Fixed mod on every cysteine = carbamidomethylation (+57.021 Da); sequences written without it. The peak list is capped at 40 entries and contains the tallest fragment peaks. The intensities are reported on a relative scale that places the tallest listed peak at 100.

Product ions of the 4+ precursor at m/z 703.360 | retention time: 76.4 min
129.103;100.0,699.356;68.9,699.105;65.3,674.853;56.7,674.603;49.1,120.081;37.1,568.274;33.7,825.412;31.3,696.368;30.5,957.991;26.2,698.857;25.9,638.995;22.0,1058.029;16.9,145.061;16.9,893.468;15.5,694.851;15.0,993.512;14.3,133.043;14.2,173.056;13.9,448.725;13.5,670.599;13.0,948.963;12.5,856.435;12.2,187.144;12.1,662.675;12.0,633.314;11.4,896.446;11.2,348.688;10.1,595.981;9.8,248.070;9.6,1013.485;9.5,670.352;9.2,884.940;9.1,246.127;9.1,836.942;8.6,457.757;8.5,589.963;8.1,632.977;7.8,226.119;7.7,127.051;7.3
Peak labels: {"226.119": "b2-H2O", "348.688": "y5++", "448.725": "y7++", "457.757": "b8++", "568.274": "y4", "589.963": "y14+++", "595.981": "b15+++", "632.977": "y15+++", "633.314": "y15+++ isotope", "638.995": "b16+++", "662.675": "b17+++", "674.603": "y22++++", "674.853": "y22++++ isotope", "696.368": "y5", "698.857": "parent-H2O++++", "699.105": "parent-NH3++++", "699.356": "parent-NH3++++ isotope", "825.412": "y6", "856.435": "y21+++", "893.468": "b15++", "896.446": "y7", "948.963": "y15++", "957.991": "b16++", "993.512": "b17++", "1013.485": "y16++", "1058.029": "b18++"}
Top candidate: DKGRLSKEEIERMVNEAEKYRTE - 0.85
Calculated mass: 2809.4029 Da
Explained intensity: 68%
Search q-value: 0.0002
Neutral mass: 2809.411 Da
Order taken from the database: G3-K7, I10-N15, Y20-E23

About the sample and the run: Taxonomy: Trichoplusia ni. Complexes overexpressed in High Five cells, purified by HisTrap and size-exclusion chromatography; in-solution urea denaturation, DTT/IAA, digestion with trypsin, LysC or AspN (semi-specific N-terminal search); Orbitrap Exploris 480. Sample details: strain: High Five cells; material: purified recombinant human UBR4/KCMF1/CALM1 complex with copurified insect proteins; extract: HisTrap affinity and size-exclusion purification. Proteins were proteolysed with Asp-N. The instrument in this experiment was Orbitrap Exploris 480; ions were fragmented by HCD.